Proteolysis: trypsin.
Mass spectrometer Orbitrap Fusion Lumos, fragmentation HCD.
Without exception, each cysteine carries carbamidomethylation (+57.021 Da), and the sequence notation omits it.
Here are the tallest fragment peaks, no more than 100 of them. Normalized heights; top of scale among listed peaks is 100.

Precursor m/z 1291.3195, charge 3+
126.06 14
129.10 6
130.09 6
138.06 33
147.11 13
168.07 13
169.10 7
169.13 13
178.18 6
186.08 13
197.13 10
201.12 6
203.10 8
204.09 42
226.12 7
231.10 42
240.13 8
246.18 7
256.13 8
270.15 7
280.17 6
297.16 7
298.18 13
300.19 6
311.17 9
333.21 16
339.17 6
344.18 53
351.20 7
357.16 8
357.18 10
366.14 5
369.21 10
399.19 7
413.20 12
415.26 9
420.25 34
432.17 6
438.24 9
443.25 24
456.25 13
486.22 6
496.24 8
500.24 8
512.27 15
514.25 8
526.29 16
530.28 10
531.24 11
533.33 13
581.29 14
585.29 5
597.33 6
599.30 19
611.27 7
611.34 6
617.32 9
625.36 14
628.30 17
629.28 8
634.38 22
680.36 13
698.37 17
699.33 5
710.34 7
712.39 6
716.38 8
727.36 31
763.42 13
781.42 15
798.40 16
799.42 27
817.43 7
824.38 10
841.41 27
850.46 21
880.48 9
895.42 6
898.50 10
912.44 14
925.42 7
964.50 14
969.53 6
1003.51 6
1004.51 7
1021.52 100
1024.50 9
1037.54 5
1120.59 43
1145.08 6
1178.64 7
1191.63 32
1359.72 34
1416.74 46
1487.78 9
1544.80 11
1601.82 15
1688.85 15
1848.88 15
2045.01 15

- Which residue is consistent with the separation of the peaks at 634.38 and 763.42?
  Peak-to-peak difference 129.04; matches glutamate (E), residue mass 129.04.

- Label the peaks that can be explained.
  129.10 is y1-H2O+; 130.09 is y1-NH3+; 147.11 is y1+; 169.10 is int AP; 169.13 is int PV-CO; 197.13 is int PV; 201.12 is int VT; 203.10 is a2+; 226.12 is int AGP; 231.10 is b2+; 240.13 is int PAA; 246.18 is y2+; 280.17 is int PVT-H2O; 297.16 is int AGPA; 298.18 is int PVT; 300.19 is int LVS; 311.17 is int VNP; 333.21 is y3+; 344.18 is b3+; 357.16 is int PVC; 369.21 is int TVAP; 415.26 is a4+; 420.25 is y4+; 432.17 is int TSEN; 443.25 is b4+; 512.27 is b5-H2O+; 514.25 is int PVTSE; 530.28 is b5+; 533.33 is y5+; 599.30 is b6-H2O+; 617.32 is b6+; 628.30 is int PVTSEN; 634.38 is y6+; 680.36 is y14++; 698.37 is b7-H2O+; 716.38 is b7+; 763.42 is y7+; 799.42 is b8-H2O+; 817.43 is b8+; 850.46 is y8+; 898.50 is b9-H2O+; 964.50 is y9+; 969.53 is b10-H2O+; 1003.51 is y10-H2O+; 1021.52 is y10+; 1120.59 is y11+; 1191.63 is y12+; 1359.72 is y14+; 1416.74 is y15+; 1487.78 is y16+; 1544.80 is y17+; 1601.82 is y18+; 1688.85 is y19+; 1848.88 is y20+; 2045.01 is y22+

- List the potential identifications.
  TELVSSVTVAPVTSENVNPVCSGGAGPAAVGNSETLSSVK - 0.99

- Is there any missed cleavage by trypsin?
  Missed sites: 0.

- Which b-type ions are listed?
  b2, b3, b4, b5, b6, b7 and b8.

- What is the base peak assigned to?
  The ion y10+ gives the peak at m/z 1021.52; it corresponds to the last 10 residues (GNSETLSSVK), charge 1+.